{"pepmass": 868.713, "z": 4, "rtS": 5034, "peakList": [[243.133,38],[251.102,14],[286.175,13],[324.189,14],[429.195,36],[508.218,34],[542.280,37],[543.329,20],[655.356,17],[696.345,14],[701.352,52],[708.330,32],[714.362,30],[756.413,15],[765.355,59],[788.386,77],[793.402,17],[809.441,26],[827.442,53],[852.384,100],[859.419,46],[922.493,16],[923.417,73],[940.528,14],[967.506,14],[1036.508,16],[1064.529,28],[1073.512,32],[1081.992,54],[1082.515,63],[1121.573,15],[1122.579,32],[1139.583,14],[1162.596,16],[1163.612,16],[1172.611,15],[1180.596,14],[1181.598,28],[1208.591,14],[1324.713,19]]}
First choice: IIADEITAIATPVSGIEDLKNVATIASGSIEM(ox)GR
Confidence in the match: 90%
Modified residues: oxidation on M32
Chemical formula: C149H255N39O53S
Calculated monoisotopic mass: 3470.8178 Da
Backbone bonds with an ion: 13 of 33
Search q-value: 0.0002
Species: Phaeodactylum tricornutum
Measured neutral mass: 3470.823 Da
Ions assigned: 243.133 internal-EI, 286.175 internal-ITA, 429.195 internal-IADE, 508.218 y(4)+, 542.280 b(5)+, 655.356 b(6)+, 701.352 y(7)-CH4SO+, 708.330 y(6)+, 756.413 b(7)+, 765.355 y(7)+, 788.386 y(8)-CH4SO+, 809.441 b(8)-H2O+, 827.442 b(8)+, 852.384 y(8)+, 859.419 y(9)-CH4SO+, 923.417 y(9)+, 940.528 b(9)+, 1036.508 y(10)+, 1180.596 y(23)++, 1208.591 y(12)+

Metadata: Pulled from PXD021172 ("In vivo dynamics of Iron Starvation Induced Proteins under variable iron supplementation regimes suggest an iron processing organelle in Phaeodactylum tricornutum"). Species sampled: Phaeodactylum tricornutum. The sample: material: cells. Enzymatic digestion was performed using trypsin. Acquired on Q Exactive Plus.